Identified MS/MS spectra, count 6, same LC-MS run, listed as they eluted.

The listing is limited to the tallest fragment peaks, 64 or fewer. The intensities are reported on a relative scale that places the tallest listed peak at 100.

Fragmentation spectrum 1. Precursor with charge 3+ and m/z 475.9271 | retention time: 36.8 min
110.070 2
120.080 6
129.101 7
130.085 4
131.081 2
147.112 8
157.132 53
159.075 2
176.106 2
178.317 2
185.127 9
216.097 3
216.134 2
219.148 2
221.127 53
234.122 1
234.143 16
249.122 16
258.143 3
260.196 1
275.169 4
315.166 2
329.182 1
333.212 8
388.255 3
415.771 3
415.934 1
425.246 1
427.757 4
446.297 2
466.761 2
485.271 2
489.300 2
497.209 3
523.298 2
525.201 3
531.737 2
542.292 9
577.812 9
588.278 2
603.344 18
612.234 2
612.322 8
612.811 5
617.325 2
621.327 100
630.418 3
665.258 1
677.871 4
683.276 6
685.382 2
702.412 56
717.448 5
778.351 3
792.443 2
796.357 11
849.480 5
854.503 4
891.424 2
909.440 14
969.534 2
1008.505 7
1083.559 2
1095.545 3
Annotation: 147.112 = y1 +K | 234.143 = y2 +S | 333.212 = y3 +V | 446.297 = y4 +I | 630.418 = y6 +AL | 717.448 = y7 +S | 854.503 = y8 +H | 427.757 = y8(2+) | 969.534 = y9 +D | 485.271 = y9(2+) | 542.292 = y10(2+) +N | 577.812 = y11(2+) +A | 621.327 = y12(2+) +S | 677.871 = y13(2+) +I | 185.127 = b2 +AI | 796.357 = b8 | 129.101 = y1-H2O | 130.085 = y1-NH3 | 216.134 = y2-H2O | 612.322 = y12-H2O(2+) | 612.811 = y12-NH3(2+) | 778.351 = b8-H2O | 157.132 = a2 | 131.081 = internal SA-CO | 159.075 = internal SA | 110.070 = imm H
First choice: AISANDHSALIVSK (high)
Order not shown by the fragments: A9-L10

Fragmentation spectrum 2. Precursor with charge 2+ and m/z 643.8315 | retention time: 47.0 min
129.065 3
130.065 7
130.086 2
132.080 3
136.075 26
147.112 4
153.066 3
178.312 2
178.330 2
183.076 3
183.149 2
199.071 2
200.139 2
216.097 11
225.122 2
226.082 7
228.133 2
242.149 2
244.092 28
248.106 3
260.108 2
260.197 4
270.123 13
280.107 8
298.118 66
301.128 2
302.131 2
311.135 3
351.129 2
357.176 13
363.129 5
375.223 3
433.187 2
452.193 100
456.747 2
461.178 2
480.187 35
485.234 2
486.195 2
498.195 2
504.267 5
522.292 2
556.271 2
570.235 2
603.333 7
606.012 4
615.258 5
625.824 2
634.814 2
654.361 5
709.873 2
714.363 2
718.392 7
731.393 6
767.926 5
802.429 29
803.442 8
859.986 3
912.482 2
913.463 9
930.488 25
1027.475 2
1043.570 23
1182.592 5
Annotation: 147.112 = y1 +K | 260.197 = y2 +L | 375.223 = y3 +D | 504.267 = y4 +E | 603.333 = y5 +V | 731.393 = y6 +Q | 802.429 = y7 +A | 930.488 = y8 +Q | 1043.570 = y9 +L | 522.292 = y9(2+) | 244.092 = b2 +NE | 357.176 = b3 +L | 485.234 = b4 +Q | 556.271 = b5 +A | 1027.475 = b9 | 130.086 = y1-NH3 | 714.363 = y6-NH3 | 912.482 = y8-H2O | 913.463 = y8-NH3 | 226.082 = b2-H2O | 216.097 = a2
First choice: NELQAQVEDLK (high)
Order not shown by the fragments: N1-E2

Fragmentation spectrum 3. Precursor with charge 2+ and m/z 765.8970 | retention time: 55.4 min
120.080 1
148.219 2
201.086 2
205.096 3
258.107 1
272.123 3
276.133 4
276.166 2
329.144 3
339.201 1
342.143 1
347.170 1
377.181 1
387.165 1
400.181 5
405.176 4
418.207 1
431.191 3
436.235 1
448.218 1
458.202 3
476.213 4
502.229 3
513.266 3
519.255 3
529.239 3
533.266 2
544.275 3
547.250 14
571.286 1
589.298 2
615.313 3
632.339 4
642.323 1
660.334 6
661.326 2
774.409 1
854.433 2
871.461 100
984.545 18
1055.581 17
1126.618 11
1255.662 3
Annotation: 276.166 = y2 +TR | 533.266 = y4 +QE | 661.326 = y5 +Q | 774.409 = y6 +L | 871.461 = y7 +P | 436.235 = y7(2+) | 984.545 = y8 +I | 1055.581 = y9 +A | 1126.618 = y10 +A | 1255.662 = y11 +E | 205.096 = b2 +FG | 276.133 = b3 +A | 405.176 = b4 +E | 476.213 = b5 +A | 547.250 = b6 +A | 660.334 = b7 +I | 854.433 = y7-NH3 | 387.165 = b4-H2O | 458.202 = b5-H2O | 529.239 = b6-H2O | 642.323 = b7-H2O | 377.181 = a4 | 448.218 = a5 | 519.255 = a6 | 632.339 = a7 | 201.086 = internal AE | 258.107 = internal QE | 272.123 = internal AEA | 329.144 = internal GAEA | 339.201 = internal PLQ | 120.080 = imm F
First choice: FGAEAAIPLQQETR (high)
Order not shown by the fragments: F1-G2, Q11-E12, T13-R14

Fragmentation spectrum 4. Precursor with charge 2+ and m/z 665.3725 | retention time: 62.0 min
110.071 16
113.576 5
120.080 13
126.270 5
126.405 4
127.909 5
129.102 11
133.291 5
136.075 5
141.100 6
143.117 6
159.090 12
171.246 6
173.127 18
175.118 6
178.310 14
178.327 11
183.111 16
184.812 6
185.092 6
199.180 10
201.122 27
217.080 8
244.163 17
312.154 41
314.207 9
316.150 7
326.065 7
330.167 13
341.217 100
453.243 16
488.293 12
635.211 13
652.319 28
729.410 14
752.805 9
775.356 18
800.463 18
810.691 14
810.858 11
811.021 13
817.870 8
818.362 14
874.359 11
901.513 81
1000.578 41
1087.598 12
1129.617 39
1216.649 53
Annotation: 244.163 = y2 +PK | 341.217 = y3 +P | 800.463 = y7 | 901.513 = y8 +T | 1000.578 = y9 +V | 1129.617 = y10 +E | 1216.649 = y11 +S | 201.122 = b2 +IS | 330.167 = b3 +E | 129.102 = y1-H2O | 183.111 = b2-H2O | 312.154 = b3-H2O | 173.127 = a2 | 217.080 = internal SE | 316.150 = internal SEV | 120.080 = imm F
First choice: ISEVTAQLFPPK (high)
Order not shown by the fragments: A6-F9, P11-K12

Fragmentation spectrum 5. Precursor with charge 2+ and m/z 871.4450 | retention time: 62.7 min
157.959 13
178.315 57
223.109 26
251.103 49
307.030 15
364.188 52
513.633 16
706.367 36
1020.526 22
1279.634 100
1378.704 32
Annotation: 706.367 = y5 | 1020.526 = y8 +NSI | 1279.634 = y11 +GTT | 1378.704 = y12 +V | 251.103 = b2 +SY | 364.188 = b3 +L | 223.109 = a2
First choice: SYLVGTTNSIFQQQR (fairly high)
Order not shown by the fragments: S1-Y2, G5-T7, N8-I10, F11-R15

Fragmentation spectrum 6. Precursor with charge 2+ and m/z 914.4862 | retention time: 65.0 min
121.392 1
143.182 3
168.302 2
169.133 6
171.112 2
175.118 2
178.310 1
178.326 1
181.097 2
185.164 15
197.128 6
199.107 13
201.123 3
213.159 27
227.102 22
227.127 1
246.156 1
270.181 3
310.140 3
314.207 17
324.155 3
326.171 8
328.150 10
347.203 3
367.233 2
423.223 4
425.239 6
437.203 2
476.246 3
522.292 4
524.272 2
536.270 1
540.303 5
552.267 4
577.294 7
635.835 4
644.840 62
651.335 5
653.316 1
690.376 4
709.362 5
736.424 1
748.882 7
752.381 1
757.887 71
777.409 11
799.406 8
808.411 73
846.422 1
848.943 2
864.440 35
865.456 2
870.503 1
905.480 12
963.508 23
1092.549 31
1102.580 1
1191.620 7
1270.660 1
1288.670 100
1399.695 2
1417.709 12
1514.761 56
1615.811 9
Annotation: 175.118 = y1 +R | 246.156 = y2 +A | 347.203 = y3 +T | 476.246 = y4 +E | 577.294 = y5 +T | 690.376 = y6 +L | 777.409 = y7 +S | 864.440 = y8 +S | 963.508 = y9 +V | 1092.549 = y10 +E | 1191.620 = y11 +V | 1288.670 = y12 +P | 644.840 = y12(2+) | 1417.709 = y13 +E | 709.362 = y13(2+) | 1514.761 = y14 +P | 757.887 = y14(2+) | 1615.811 = y15 +T | 808.411 = y15(2+) | 213.159 = b2 +IV | 314.207 = b3 +T | 540.303 = b5 +PE | 736.424 = b7 +PV | 846.422 = y8-H2O | 1270.660 = y12-H2O | 635.835 = y12-H2O(2+) | 1399.695 = y13-H2O | 748.882 = y14-H2O(2+) | 799.406 = y15-H2O(2+) | 848.943 = y16-H2O(2+) | 522.292 = b5-H2O | 185.164 = a2 | 905.480 = precursor-H2O(2+) | 169.133 = internal PV-CO | 171.112 = internal TP-CO | 181.097 = internal TP-H2O | 197.128 = internal PV | 199.107 = internal TP | 201.123 = internal VT | 227.102 = internal PE | 310.140 = internal TPE-H2O | 324.155 = internal PEP | 326.171 = internal EPV | 328.150 = internal TPE | 423.223 = internal PEPV | 425.239 = internal PVEV | 552.267 = internal PEPVE | 651.335 = internal PEPVEV
First choice: IVTPEPVEVSSLTETAR (high)
Order not shown by the fragments: I1-V2

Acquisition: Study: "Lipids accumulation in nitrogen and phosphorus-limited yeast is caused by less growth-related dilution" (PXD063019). The study covers Yarrowia lipolytica and Rhodotorula toruloides. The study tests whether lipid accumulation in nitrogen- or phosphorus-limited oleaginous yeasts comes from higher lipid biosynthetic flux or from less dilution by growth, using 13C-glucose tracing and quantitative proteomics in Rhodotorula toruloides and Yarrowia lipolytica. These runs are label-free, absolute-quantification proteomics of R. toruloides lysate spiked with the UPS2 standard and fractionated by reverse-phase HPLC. Sample details: strain: IFO0880; material: cells; method: label-free data-dependent acquisition, Orbitrap Fusion Lumos. For digestion, trypsin was used. Fragmentation technique: HCD.